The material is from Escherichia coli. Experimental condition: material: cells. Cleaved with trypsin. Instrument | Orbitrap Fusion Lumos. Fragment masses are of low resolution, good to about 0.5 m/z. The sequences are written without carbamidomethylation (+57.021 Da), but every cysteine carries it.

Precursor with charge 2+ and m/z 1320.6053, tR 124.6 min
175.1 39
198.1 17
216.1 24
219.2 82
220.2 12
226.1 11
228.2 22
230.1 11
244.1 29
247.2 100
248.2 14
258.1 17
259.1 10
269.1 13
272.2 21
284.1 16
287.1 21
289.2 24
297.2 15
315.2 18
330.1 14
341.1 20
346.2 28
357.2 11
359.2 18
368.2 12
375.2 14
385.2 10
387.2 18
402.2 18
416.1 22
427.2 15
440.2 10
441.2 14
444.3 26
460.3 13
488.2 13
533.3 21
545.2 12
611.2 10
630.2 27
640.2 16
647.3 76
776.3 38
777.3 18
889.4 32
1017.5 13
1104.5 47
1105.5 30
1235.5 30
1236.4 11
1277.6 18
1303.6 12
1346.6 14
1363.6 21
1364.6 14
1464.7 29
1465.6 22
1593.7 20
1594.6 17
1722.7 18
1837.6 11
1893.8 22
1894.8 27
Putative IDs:
  VFVQSAN[+0.9840]GNEETQMSQIENMINR (long shot)
  VFVQSANGN[+0.9840]EETQMSQIENMINR (long shot)
Observed mass: 2639.196 Da
Assignments under the best match: 175.1 [y(1)], 289.2 [y(2)], 402.2 [y(3)], 533.3 [y(4)], 647.3 [y(5)], 776.3 [y(6)], 889.4 [y(7)], 1017.5 [y(8)], 1104.5 [y(9)], 1235.5 [y(10)], 1363.6 [y(11)], 1464.7 [y(12)], 1593.7 [y(13)], 1722.7 [y(14)], 1893.8 [y(16)], 247.2 [b(2)], 346.2 [b(3)], 1277.6 [b(12)], 272.2 [y(2)-17], 385.2 [y(3)-17], 630.2 [y(5)-17], 1346.6 [y(11)-17], 219.2 [a(2)], 777.3 [y(6) 13C], 1105.5 [y(9) 13C], 1236.4 [y(10) 13C], 1364.6 [y(11) 13C], 1465.6 [y(12) 13C], 1594.6 [y(13) 13C], 1894.8 [y(16) 13C]